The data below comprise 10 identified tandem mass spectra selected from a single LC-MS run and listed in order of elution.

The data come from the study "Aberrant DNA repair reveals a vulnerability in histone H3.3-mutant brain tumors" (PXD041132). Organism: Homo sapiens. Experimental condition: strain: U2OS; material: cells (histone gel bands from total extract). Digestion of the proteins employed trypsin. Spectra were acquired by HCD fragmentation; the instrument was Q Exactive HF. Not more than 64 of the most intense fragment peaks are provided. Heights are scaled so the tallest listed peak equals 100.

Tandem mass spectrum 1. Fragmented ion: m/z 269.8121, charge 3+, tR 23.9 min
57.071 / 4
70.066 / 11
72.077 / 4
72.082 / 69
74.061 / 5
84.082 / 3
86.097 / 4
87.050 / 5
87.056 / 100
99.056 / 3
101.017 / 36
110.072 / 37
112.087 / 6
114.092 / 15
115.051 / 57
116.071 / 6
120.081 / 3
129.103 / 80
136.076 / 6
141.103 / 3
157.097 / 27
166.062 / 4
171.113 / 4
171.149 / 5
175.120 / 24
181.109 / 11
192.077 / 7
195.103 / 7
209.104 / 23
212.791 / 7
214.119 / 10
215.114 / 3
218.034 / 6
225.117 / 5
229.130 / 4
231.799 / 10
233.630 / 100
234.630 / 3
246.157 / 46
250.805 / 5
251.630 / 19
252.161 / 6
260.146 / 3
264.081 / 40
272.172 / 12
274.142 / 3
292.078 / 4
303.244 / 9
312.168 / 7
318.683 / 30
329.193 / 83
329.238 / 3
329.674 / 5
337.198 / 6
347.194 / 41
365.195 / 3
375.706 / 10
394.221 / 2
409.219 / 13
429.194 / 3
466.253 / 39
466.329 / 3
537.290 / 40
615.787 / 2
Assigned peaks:
  175.120 y1 +R
  272.172 y2 +P
  329.193 y3 +G
  466.253 y4 +H
  233.630 y4++
  537.290 y5 +A
  318.683 y6++ +V
  212.791 y6+++
  347.194 y7++ +G
  231.799 y7+++
  375.706 y8++ +G
  250.805 y8+++
  115.051 b2 +GG
  312.168 y3-NH3
  225.117 y4-NH3++
  87.056 a2
  129.103 GV-CO internal
  157.097 GV internal
  171.113 VA internal
  181.109 AH-CO internal
  209.104 AH internal
  214.119 GGV internal
  365.195 GVAH internal
  70.066 imm. P
  72.082 imm. V
  110.072 imm. H
  112.087 imm. R-NH3
Ranked matches:
1. GGGVAHGPR - 0.99
Error: -0.3 ppm; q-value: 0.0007; Protein match: Large ribosomal subunit protein uL4m (MRPL4, Q9BYD3)

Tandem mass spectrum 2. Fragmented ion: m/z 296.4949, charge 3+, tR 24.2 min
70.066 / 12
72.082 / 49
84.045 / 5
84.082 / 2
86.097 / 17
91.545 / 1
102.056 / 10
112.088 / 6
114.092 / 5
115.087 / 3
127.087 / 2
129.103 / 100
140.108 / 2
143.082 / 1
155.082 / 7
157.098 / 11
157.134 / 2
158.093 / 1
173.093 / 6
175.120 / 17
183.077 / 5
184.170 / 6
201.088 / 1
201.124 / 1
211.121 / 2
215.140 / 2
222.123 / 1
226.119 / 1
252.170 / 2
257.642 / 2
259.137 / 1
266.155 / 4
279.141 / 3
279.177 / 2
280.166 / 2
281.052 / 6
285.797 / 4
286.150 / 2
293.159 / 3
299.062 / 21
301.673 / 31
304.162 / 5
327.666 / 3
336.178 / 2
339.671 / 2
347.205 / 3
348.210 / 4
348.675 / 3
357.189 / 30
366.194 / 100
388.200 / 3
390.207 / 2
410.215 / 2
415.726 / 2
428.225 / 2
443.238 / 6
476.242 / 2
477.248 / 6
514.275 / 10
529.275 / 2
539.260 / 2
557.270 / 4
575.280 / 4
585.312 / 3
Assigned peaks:
  175.120 y1 +R
  304.162 y2 +E
  266.155 y4++ +AR
  301.673 y5++ +A
  366.194 y6++ +E
  415.726 y7++ +V
  157.098 b2 +GV
  158.093 y1-NH3
  286.150 y2-H2O
  443.238 y3-NH3
  222.123 y3-NH3++
  514.275 y4-NH3
  257.642 y4-NH3++
  585.312 y5-NH3
  293.159 y5-NH3++
  129.103 a2
  115.087 AA-CO internal
  143.082 AA internal
  173.093 EA-CO internal
  183.077 EA-H2O internal
  201.088 EA internal
  357.189 ARE internal
  428.225 EAAR internal
  72.082 imm. V
  84.045 imm. E-H2O
  102.056 imm. E
  112.088 imm. R-NH3
Ranked matches:
1. GVEAARER - 0.99
Error: +0.9 ppm; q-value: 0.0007; Protein match: Glucose-6-phosphate isomerase (GPI, P06744)

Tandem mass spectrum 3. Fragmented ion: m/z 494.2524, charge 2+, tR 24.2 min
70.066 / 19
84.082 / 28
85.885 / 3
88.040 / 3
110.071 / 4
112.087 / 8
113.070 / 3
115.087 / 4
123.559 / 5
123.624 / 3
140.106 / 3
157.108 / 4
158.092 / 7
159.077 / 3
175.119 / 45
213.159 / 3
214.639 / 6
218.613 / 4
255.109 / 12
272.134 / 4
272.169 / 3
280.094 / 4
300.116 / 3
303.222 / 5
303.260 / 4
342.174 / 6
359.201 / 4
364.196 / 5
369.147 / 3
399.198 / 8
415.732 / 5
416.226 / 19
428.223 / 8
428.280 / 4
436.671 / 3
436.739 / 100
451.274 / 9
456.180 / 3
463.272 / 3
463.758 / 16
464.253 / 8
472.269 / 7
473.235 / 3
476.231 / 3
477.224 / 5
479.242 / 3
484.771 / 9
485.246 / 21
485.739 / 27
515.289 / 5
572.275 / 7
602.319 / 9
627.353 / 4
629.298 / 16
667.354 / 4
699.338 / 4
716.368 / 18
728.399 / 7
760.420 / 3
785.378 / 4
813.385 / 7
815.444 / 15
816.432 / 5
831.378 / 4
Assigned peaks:
  175.119 y1 +R
  359.201 y3 +PS
  416.226 y4 +G
  515.289 y5 +V
  602.319 y6 +S
  716.368 y7 +N
  436.739 y8++ +R
  272.134 b2 +DR
  572.275 b5 +NSV
  629.298 b6 +G
  813.385 b8 +PS
  157.108 y1-H2O
  158.092 y1-NH3
  342.174 y3-NH3
  399.198 y4-NH3
  699.338 y7-NH3
  428.223 y8-NH3++
  255.109 b2-NH3
  369.147 b3-NH3
  456.180 b4-NH3
  88.040 a1
  485.246 p-H2O++
  485.739 p-NH3++
  70.066 imm. P
  112.087 imm. R-NH3
Ranked matches:
1. DRNSVGPSR - 0.99
Error: +0.9 ppm; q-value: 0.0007; Protein match: DnaJ homolog subfamily B member 4 (DNAJB4, Q9UDY4)

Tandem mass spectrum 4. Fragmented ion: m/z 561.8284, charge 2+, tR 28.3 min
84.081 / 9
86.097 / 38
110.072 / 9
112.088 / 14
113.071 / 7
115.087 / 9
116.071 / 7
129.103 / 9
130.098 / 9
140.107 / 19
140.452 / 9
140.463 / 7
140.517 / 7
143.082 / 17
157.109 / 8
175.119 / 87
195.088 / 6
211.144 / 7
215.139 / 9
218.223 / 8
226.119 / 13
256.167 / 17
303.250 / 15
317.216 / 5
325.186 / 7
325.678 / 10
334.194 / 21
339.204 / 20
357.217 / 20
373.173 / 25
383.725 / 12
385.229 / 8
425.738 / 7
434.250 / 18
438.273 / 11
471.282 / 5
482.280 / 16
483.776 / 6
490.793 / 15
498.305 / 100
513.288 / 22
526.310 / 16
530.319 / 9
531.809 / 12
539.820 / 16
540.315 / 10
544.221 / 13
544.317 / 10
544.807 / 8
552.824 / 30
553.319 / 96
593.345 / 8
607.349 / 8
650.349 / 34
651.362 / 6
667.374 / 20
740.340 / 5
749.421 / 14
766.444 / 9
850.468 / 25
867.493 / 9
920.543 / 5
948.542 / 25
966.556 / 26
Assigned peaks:
  175.119 y1 +R
  530.319 y4 +QAR
  667.374 y5 +H
  334.194 y5++
  766.444 y6 +V
  383.725 y6++
  867.493 y7 +T
  434.250 y7++
  490.793 y8++ +L
  526.310 y9++ +A
  143.082 b2 +AA
  256.167 b3 +L
  357.217 b4 +T
  593.345 b6 +VH
  948.542 b9 +QAR
  157.109 y1-H2O
  385.229 y3-NH3
  513.288 y4-NH3
  650.349 y5-NH3
  325.678 y5-NH3++
  749.421 y6-NH3
  850.468 y7-NH3
  425.738 y7-NH3++
  482.280 y8-NH3++
  339.204 b4-H2O
  438.273 b5-H2O
  115.087 a2
  920.543 a9
  552.824 p-H2O++
  553.319 p-NH3++
  215.139 LT internal
  86.097 imm. L/I
  110.072 imm. H
  112.088 imm. R-NH3
Ranked matches:
1. AALTVHQARR - 0.99
Error: +0.4 ppm; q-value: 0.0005; Protein match: RUS family member 1 (RUSF1, Q96GQ5)

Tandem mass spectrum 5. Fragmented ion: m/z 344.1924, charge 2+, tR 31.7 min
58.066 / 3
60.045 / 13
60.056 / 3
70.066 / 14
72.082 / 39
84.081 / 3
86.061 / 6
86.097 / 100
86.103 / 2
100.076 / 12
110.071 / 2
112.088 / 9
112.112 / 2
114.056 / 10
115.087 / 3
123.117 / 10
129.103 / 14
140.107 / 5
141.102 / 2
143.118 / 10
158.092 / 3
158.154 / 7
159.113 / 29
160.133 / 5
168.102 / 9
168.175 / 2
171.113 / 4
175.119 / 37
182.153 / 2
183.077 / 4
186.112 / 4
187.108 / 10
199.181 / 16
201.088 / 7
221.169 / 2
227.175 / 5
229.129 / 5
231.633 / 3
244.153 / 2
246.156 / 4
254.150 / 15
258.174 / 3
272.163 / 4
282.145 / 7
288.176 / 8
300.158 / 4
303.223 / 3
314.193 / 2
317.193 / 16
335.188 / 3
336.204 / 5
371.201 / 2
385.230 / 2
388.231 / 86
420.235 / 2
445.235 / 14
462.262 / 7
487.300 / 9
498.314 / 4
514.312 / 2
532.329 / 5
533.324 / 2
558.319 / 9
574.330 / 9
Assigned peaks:
  175.119 y1 +R
  246.156 y2 +A
  317.193 y3 +A
  388.231 y4 +A
  487.300 y5 +V
  244.153 y5++
  574.330 y6 +S
  114.056 b1 +[Acetyl]-A
  201.088 b2 +S
  300.158 b3 +V
  158.092 y1-NH3
  229.129 y2-NH3
  371.201 y4-NH3
  183.077 b2-H2O
  282.145 b3-H2O
  86.061 a1
  272.163 a3
  335.188 p-H2O++
  60.045 imm. S
  72.082 imm. V
  112.088 imm. R-NH3
Ranked matches:
1. [Acetyl]-ASVAAAR - 0.99
Error: -1.3 ppm; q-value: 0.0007; Protein match: tRNA dimethylallyltransferase (TRIT1, Q9H3H1)

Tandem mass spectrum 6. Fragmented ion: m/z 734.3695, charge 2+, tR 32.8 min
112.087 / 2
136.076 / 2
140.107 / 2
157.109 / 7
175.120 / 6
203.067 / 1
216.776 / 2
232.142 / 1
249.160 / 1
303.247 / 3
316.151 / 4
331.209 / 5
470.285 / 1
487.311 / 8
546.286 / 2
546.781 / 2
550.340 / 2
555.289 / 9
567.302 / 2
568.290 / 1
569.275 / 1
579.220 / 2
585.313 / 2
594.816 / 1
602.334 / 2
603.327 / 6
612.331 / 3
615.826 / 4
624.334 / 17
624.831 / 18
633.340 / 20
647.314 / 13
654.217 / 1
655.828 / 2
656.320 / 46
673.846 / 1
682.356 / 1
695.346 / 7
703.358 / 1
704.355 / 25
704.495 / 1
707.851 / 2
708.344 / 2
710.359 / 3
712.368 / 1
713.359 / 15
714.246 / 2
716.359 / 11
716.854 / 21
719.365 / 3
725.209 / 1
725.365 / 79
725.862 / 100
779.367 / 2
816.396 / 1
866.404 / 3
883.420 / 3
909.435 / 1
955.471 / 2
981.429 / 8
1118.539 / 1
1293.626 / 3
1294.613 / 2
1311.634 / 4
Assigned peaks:
  175.120 y1 +R
  232.142 y2 +G
  331.209 y3 +V
  487.311 y4 +R
  602.334 y5 +D
  633.340 y11++
  203.067 b2 +SD
  316.151 b3 +L
  866.404 b8
  981.429 b9 +D
  569.275 b10++ +R
  1293.626 b12 +VG
  647.314 b12++
  157.109 y1-H2O
  470.285 y4-NH3
  585.313 y5-NH3
  568.290 y10-NH3++
  624.334 y11-H2O++
  624.831 y11-NH3++
  725.365 p-H2O++
  725.862 p-NH3++
  112.087 imm. R-NH3
  136.076 imm. Y
Ranked matches:
1. SDLYSSGRDRVGR - 0.99
Error: +1.3 ppm; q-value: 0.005; Protein match: RNA-binding motif protein, X chromosome (RBMX, P38159)

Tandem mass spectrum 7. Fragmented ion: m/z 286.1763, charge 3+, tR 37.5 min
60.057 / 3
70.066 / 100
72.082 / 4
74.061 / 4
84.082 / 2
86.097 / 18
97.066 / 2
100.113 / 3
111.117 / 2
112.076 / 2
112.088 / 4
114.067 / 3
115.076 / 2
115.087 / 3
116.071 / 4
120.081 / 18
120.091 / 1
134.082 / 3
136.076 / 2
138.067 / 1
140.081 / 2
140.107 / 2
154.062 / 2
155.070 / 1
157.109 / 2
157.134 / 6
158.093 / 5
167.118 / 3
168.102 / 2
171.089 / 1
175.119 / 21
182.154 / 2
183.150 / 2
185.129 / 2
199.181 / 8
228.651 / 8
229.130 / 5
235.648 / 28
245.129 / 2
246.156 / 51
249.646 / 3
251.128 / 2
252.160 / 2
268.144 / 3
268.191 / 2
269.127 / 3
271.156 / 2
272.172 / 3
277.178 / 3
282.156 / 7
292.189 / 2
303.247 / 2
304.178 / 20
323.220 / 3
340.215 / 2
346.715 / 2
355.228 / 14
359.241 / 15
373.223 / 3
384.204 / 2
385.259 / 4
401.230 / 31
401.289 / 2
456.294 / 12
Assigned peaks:
  175.119 y1 +R
  246.156 y2 +A
  359.241 y3 +I
  456.294 y4 +P
  228.651 y4++
  277.178 y5++ +P
  355.228 y6++ +R
  304.178 b2 +FR
  401.230 b3 +P
  249.646 b4++ +P
  157.109 y1-H2O
  158.093 y1-NH3
  229.130 y2-NH3
  346.715 y6-NH3++
  384.204 b3-NH3
  157.134 IA-CO internal
  185.129 IA internal
  70.066 imm. P
  86.097 imm. L/I
  112.088 imm. R-NH3
  120.081 imm. F
Ranked matches:
1. FRPPIAR - 0.99
Error: -1.0 ppm; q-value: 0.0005; Protein match: Quinone oxidoreductase-like protein 1 (CRYZL1, O95825)

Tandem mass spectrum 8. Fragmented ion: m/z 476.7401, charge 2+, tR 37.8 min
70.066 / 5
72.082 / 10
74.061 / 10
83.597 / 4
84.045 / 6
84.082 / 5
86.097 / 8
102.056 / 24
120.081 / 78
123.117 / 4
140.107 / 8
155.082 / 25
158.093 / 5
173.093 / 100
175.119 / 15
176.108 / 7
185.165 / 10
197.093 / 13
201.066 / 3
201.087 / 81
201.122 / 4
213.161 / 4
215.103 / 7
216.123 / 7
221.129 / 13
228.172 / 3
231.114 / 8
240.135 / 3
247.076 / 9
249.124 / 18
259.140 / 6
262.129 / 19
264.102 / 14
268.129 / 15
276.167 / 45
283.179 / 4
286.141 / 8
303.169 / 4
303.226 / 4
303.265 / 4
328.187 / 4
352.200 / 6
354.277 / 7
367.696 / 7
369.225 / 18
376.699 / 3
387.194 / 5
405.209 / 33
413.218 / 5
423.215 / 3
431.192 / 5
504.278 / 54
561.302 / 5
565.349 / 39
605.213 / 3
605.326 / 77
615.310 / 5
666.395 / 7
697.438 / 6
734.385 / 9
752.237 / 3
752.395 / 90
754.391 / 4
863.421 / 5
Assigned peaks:
  175.119 y1 +R
  276.167 y2 +T
  405.209 y3 +E
  504.278 y4 +V
  605.326 y5 +T
  303.169 y5++
  752.395 y6 +F
  376.699 y6++
  201.087 b2 +AE
  158.093 y1-NH3
  259.140 y2-NH3
  734.385 y6-H2O
  367.696 y6-H2O++
  863.421 y7-H2O
  431.192 b4-H2O
  173.093 a2
  201.122 TV internal
  221.129 FT-CO internal
  231.114 FT-H2O internal
  249.124 FT internal
  72.082 imm. V
  74.061 imm. T
  84.045 imm. E-H2O
  102.056 imm. E
  120.081 imm. F
Ranked matches:
1. AEFTVETR - 0.99
Error: -0.5 ppm; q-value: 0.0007; Protein match: Filamin-A (FLNA, P21333)

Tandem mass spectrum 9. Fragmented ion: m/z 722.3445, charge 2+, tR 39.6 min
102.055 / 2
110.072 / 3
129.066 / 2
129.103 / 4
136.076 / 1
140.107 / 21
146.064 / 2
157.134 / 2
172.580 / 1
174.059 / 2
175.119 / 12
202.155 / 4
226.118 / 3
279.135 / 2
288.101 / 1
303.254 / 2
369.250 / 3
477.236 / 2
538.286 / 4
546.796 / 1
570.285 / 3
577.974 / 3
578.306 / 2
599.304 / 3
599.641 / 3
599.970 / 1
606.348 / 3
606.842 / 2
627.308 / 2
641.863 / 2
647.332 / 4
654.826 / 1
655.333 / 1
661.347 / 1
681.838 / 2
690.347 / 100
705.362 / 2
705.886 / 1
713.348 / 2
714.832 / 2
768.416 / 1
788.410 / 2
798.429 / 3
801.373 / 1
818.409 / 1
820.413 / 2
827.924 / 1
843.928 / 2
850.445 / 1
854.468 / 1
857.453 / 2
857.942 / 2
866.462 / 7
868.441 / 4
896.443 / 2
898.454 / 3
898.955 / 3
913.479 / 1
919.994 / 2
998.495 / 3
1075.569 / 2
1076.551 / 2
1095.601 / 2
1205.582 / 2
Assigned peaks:
  175.119 y1 +R
  174.059 b1 +[Acetyl]-M
  288.101 b2 +N
  896.443 b7
  801.373 y6-NH3
  913.479 y7-H2O
  570.285 y9-NH3++
  627.308 y10-NH3++
  1205.582 b10-CH4SO
  146.064 a1
  690.347 p-CH4SO++
  713.348 p-H2O++
  102.055 imm. E
Ranked matches:
1. [Acetyl]-MNPQIRNPM[Oxidation]ER - 0.90
Error: -1.0 ppm; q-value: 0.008

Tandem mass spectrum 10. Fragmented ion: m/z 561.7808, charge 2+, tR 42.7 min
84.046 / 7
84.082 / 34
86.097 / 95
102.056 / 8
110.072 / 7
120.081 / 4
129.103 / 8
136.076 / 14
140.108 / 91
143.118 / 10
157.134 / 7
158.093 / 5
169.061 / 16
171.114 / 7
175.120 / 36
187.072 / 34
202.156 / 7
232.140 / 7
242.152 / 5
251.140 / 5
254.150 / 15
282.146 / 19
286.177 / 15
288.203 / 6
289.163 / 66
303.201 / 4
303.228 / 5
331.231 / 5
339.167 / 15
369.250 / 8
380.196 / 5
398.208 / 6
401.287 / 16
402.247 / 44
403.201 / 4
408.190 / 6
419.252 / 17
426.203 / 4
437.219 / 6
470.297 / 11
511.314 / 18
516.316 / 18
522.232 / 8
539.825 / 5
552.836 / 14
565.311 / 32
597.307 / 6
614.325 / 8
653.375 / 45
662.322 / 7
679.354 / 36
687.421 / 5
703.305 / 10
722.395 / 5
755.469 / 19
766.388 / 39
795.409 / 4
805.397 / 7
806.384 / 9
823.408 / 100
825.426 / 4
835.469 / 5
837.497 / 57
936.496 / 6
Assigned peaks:
  175.120 y1 +R
  232.140 y2 +G
  289.163 y3 +G
  402.247 y4 +L
  565.311 y5 +Y
  679.354 y6 +N
  766.388 y7 +S
  823.408 y8 +G
  936.496 y9 +L
  187.072 b2 +EG
  158.093 y1-NH3
  662.322 y6-NH3
  805.397 y8-H2O
  806.384 y8-NH3
  403.201 y8-H2O++
  169.061 b2-H2O
  282.146 b3-H2O
  339.167 b4-H2O
  426.203 b5-H2O
  703.305 b7-H2O
  102.056 a1
  143.118 GL-CO internal
  171.114 GL internal
  84.046 imm. E-H2O
  86.097 imm. L/I
  136.076 imm. Y
Ranked matches:
1. EGLGSNYLGGR - 0.99
Error: +0.5 ppm; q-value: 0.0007; Protein match: FAD-dependent oxidoreductase domain-containing protein 1 (FOXRED1, Q96CU9)